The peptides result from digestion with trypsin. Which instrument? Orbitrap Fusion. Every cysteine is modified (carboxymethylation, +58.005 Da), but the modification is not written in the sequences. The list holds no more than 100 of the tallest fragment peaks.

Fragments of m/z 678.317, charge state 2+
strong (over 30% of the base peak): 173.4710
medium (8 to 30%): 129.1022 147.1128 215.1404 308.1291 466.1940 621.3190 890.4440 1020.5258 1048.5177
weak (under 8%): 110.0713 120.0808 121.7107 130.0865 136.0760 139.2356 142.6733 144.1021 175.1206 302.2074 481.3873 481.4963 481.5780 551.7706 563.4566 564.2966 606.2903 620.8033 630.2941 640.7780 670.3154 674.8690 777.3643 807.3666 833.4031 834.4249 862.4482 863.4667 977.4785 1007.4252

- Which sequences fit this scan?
  DRTQEFLSACK (0.99)

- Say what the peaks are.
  [(120.08, "immonium F"), (129.10, "y1-H2O"), (130.09, "y1-NH3"), (147.11, "y1"), (308.13, "y2"), (466.19, "y4"), (620.80, "y10 2+"), (630.29, "b5"), (777.36, "b6"), (862.45, "a7"), (890.44, "b7"), (977.48, "b8"), (1020.53, "a9"), (1048.52, "b9")]

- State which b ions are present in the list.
  b5, b6, b7, b8 and b9.

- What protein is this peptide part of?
  Syntaxin-5 (STX5, Q13190), residues 59 to 69.

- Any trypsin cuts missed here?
  missed=1; after R2.